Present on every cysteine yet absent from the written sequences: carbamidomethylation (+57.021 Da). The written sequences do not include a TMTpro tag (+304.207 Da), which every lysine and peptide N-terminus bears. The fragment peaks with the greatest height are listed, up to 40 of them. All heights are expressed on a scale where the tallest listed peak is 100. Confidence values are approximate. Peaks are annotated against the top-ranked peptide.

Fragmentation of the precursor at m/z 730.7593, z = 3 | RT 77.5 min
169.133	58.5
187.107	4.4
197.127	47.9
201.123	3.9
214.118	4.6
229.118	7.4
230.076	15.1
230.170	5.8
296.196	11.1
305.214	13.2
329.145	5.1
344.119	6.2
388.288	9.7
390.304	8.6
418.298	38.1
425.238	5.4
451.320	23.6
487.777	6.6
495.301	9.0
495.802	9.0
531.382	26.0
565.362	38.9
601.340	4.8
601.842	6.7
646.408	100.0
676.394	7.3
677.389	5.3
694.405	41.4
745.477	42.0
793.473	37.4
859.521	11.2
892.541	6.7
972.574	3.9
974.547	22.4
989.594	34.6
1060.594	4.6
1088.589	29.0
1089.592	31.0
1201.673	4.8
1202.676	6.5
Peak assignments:
- 451.320: y_1 +K
- 565.362: y_2 +N
- 694.405: y_3 +E
- 793.473: y_4 +V
- 892.541: y_5 +V
- 989.594: y_6 +P
- 495.301: y_6²⁺
- 418.298: b_1 +I
- 531.382: b_2 +L
- 646.408: b_3 +D
- 745.477: b_4 +V
- 859.521: b_5 +N
- 974.547: b_6 +D
- 1088.589: b_7 +N
- 1201.673: b_8 +I
- 676.394: y_3-H2O
- 972.574: y_6-NH3
- 390.304: a_1
- 1060.594: a_7
- 169.133: int. PV-CO
- 197.127: int. PV
- 201.123: int. LD-CO
- 214.118: int. VN
- 229.118: int. LD
- 230.076: int. ND
- 296.196: int. PVV
- 329.145: int. DVN
- 344.119: int. NDN
- 425.238: int. PVVE
- 305.214: cleaved tag
- 495.802: y_6²⁺ 13C
- 1089.592: b_7 13C
- 1202.676: b_8 13C
Candidate: ILDVNDNIPVVENK (almost certain)
Modified residues: only the fixed ones; Calculated monoisotopic mass: 2189.2553 Da; Mass error: +0.4 ppm; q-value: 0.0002; Species: Homo sapiens; Order taken from the database: none

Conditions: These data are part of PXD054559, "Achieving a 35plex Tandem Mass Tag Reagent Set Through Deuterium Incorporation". Species: Homo sapiens. Recorded for this sample: material: cells. The peptides come from proteins digested with trypsin. The technique used to fragment the peptides was HCD.